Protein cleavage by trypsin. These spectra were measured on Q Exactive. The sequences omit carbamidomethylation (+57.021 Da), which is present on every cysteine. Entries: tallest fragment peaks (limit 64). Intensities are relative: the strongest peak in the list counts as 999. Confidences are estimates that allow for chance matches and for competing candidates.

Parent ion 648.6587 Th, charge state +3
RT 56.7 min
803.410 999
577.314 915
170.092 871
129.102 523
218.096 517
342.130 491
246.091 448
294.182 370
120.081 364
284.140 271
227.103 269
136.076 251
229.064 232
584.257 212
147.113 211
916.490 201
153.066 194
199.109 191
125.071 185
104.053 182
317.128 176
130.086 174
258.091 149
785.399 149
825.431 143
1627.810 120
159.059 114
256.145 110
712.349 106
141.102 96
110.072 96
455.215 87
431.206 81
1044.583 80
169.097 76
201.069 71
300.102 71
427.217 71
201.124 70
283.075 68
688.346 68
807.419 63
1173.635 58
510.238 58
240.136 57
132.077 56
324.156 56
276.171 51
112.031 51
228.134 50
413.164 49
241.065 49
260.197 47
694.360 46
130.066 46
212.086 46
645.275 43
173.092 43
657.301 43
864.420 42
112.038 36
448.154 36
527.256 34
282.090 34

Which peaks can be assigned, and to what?
104.05 (imm. M), 120.08 (imm. F), 129.10 (y_1-H2O), 130.09 (y_1-NH3), 141.10 (internal AP-CO), 147.11 (y_1), 169.10 (internal AP), 199.11 (internal PE-CO), 218.10 (a_2), 227.10 (internal PE), 229.06 (b_2-NH3), 246.09 (b_2), 256.15 (internal PW-CO), 276.17 (y_2-H2O), 284.14 (internal PW), 294.18 (y_2), 300.10 (b_3-NH3), 317.13 (b_3), 324.16 (internal PEP), 342.13 (internal PED), 413.16 (internal APED), 431.21 (internal PWF), 455.22 (internal PEDL), 510.24 (internal PEPW), 577.31 (y_4), 584.26 (internal PEDLE), 657.30 (internal PEPWF), 688.35 (y_5-H2O), 712.35 (internal PEDLEK), 785.40 (y_6-H2O), 803.41 (y_6), 916.49 (y_7), 1044.58 (y_8), 1173.64 (y_9)

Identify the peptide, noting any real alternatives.
NMAPEDLEKIPEPWFK (confidence 99%)

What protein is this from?
Glycine reductase complex protein GrdC (grdC, S6A7X5, Treponema pedis), residues 65 to 80.

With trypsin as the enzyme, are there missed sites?
1: after K9.

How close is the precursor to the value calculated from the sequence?
The deviation from the calculated m/z of 648.6572 is +2.3 ppm.

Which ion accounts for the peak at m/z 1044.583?
The ion y_8 gives the peak at m/z 1044.583; it corresponds to the last 8 residues (KIPEPWFK), charge 1+.